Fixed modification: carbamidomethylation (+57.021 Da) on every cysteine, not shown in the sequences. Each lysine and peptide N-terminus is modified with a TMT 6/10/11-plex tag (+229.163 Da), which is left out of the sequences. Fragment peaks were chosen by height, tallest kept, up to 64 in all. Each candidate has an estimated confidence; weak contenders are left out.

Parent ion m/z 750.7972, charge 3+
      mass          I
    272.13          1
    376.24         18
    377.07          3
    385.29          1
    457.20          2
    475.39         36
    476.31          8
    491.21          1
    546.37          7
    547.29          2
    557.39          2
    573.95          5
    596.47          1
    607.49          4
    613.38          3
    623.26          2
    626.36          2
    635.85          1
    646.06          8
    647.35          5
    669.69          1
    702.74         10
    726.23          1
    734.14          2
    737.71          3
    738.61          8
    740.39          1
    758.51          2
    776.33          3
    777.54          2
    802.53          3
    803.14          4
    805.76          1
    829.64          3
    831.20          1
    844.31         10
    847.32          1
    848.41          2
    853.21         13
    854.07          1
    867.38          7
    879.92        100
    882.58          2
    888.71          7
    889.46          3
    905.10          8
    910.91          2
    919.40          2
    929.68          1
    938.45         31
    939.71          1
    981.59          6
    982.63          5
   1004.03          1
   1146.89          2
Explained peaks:
376.24: y1 +K
475.39: y2 +V
546.37: y3 +A
647.35: y4 +T
776.33: y5 +E
981.59: b7
646.06: b10++ +PIV
702.74: b11++ +L
802.53: b13++ +AE
853.21: b14++ +T
888.71: b15++ +A
938.45: b16++ +V
844.31: b14-H2O++
879.92: b15-H2O++
377.07: y1 isotope
476.31: y2 isotope
547.29: y3 isotope
982.63: b7 isotope
Assignment: DVLPQ[+0.9840]VVPIVLAETAVK - 0.95
PTMs: deamidation on Q5
Protein's organism: Paratrimastix pyriformis
Precursor neutral mass: 2249.370 Da
Order taken from the database: D1-V7, P8-V10

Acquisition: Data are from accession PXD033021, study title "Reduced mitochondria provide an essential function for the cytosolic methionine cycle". Origin (species): Paratrimastix pyriformis. Sample details: material: cells; tmt channels: differential centrifugation subcellular fractions (LOPIT). The digestion used trypsin. Instrument = Orbitrap Fusion; fragmentation = CID. Fragment tolerance: 0.5 m/z.